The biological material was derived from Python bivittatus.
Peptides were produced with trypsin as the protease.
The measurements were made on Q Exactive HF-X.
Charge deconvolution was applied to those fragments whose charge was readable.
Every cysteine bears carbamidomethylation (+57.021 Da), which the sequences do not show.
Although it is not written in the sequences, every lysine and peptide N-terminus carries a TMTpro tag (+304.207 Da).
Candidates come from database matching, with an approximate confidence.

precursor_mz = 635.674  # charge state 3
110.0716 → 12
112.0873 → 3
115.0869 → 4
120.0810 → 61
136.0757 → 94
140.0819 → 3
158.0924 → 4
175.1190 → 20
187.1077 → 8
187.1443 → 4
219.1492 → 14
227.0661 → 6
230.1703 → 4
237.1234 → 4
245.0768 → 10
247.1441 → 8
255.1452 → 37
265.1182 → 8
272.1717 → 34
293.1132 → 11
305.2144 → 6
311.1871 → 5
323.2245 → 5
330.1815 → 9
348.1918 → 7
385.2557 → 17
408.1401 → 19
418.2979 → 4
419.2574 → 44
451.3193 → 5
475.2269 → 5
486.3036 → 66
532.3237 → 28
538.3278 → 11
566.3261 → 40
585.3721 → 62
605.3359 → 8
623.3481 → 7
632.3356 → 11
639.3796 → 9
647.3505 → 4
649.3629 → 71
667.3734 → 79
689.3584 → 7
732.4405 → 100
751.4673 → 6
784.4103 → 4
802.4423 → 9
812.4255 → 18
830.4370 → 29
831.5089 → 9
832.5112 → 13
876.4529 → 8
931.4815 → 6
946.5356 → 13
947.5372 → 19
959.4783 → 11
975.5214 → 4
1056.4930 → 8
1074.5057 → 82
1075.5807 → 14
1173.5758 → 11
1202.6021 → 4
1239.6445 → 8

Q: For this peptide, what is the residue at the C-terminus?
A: R, arginine.

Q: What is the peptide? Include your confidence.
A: NFTYEDVFVTIPR, probability 99%

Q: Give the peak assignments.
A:
* 732.4405 = y6+
* 136.0757 = imm. Y
* 1074.5057 = b6+
* 667.3734 = b3+
* 649.3629 = b3-H2O+
* 486.3036 = y4+
* 585.3721 = y5+
* 120.0810 = imm. F
* 419.2574 = b1+
* 566.3261 = b2+
* 255.1452 = y2-NH3+
* 272.1717 = y2+
* 830.4370 = b4+
* 175.1190 = y1+
* 408.1401 = int(YED)
* 812.4255 = b4-H2O+
* 385.2557 = y3+
* 1075.5807 = y9+
* 219.1492 = int(VF-CO)
* 946.5356 = y8+
* 1173.5758 = b7+
* 959.4783 = b5+
* 293.1132 = int(YE)
* 538.3278 = a2+
* 245.0768 = int(ED)
* 330.1815 = int(FVT-H2O)
* 831.5089 = y7+
* 639.3796 = a3+
* 802.4423 = a4+
* 247.1441 = int(VF)
* 265.1182 = int(TY)
* 1056.4930 = b6-H2O+
* 348.1918 = int(FVT)
* 227.0661 = int(ED-H2O)
* 305.2144 = whole tag
* 931.4815 = a5+
* 158.0924 = y1-NH3+
* 237.1234 = int(TY-CO)
* 112.0873 = imm. R-NH3

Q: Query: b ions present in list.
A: b1, b2, b3, b4, b5, b6 and b7.

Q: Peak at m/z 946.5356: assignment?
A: The peak at m/z 946.5356 comes from y8+, that is, the last 8 residues (DVFVTIPR), charge 1+.

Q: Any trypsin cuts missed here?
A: Zero missed sites.